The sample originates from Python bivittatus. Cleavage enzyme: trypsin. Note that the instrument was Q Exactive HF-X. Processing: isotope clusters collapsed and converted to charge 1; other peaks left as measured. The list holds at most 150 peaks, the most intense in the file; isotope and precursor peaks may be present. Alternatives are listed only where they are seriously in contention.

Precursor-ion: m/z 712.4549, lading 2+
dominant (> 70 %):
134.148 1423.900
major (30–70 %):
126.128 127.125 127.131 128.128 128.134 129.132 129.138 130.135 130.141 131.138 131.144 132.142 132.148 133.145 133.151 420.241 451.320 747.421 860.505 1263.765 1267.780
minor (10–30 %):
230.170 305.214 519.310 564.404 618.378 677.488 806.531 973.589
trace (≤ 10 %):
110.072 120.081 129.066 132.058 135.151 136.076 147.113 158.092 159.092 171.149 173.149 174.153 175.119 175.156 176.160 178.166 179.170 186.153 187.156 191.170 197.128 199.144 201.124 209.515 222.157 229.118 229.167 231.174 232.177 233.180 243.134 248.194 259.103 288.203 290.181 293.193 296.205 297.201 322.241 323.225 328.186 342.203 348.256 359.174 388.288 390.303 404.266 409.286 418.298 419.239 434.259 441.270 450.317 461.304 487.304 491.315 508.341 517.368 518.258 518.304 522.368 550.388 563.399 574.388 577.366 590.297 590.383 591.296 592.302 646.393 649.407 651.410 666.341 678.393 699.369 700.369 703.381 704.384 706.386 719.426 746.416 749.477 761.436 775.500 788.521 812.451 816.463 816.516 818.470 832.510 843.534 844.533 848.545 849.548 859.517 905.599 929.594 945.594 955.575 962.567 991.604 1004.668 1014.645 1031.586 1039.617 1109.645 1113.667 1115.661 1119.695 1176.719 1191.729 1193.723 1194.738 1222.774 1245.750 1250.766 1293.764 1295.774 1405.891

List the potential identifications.
(+304.21)-DVVEIIK(+304.21)
Conf.: confident, 99%
Also possible: n/a

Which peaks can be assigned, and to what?
451.32	y1
564.40	y2
677.49	y3
806.53	y4
905.60	y5
1004.67	y6
420.24	b1
519.31	b2
618.38	b3
747.42	b4
860.51	b5
973.59	b6
788.52	y4-H2O
955.58	b6-H2O
491.32	a2
590.38	a3
719.43	a4
832.51	a5
945.59	a6
1423.90	precursor
171.15	VV-CO internal
199.14	VV internal
201.12	VE-CO internal
229.12	VE internal
243.13	EI internal
328.19	VVE internal
342.20	VEI internal
441.27	VVEI internal
305.21	intact tag
126.13	reporter
127.13	reporter
127.13	reporter
128.13	reporter
128.13	reporter
129.13	reporter
129.14	reporter
130.14	reporter
130.14	reporter
131.14	reporter
131.14	reporter
132.14	reporter
132.15	reporter
133.15	reporter
133.15	reporter
134.15	reporter
135.15	reporter

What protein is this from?
Aldehyde dehydrogenase (ALDH3A2, A0A9F3QRN0), residues 259 to 265.

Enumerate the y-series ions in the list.
y1, y2, y3, y4, y5 and y6.

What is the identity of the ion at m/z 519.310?
Peak at m/z 519.310, assigned b2: the first 2 residues (DV), charge 1+.

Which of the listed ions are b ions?
b1, b2, b3, b4, b5 and b6.